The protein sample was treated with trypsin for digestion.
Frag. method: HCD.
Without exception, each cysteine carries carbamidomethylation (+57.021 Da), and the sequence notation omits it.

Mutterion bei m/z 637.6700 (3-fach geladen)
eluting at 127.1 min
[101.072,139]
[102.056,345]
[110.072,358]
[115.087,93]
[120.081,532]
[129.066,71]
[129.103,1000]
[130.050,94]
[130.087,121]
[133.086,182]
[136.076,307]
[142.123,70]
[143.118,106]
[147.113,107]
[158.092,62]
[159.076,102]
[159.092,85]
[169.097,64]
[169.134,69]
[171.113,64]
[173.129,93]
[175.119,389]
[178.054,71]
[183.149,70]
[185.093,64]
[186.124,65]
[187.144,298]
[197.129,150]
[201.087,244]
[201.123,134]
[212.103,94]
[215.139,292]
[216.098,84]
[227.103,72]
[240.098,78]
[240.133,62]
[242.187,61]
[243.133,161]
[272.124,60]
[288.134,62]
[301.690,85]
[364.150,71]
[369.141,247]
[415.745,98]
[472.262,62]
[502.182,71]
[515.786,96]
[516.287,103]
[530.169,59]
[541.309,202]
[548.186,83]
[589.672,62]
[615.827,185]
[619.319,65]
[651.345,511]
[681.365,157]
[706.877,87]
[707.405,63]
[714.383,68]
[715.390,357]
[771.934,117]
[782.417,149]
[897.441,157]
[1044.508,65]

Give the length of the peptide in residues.
18 residues.

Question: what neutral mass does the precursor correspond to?
Multiplying (m/z − 1.00728) by 3 gives a neutral mass of 1909.988 Da.

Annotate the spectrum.
175.119 y1, 301.690 y5^2, 415.745 y7^2, 515.786 y9^2, 615.827 y11^2, 651.345 y12^2, 715.390 y13^2, 771.934 y14^2, 240.098 b3, 369.141 b4, 158.092 y1-NH3, 472.262 y4-NH3, 714.383 y6-NH3, 706.877 y13-NH3^2, 212.103 a3, 272.124 AAE internal, 101.072 imm(Q), 102.056 imm(E), 516.287 y9^2 M+1

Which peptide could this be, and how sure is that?
* [-17.0265]-QGAELKAAEAEVELSARR: 99%

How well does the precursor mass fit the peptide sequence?
The mass error is +1.3 ppm, as the calculated m/z is 637.6692.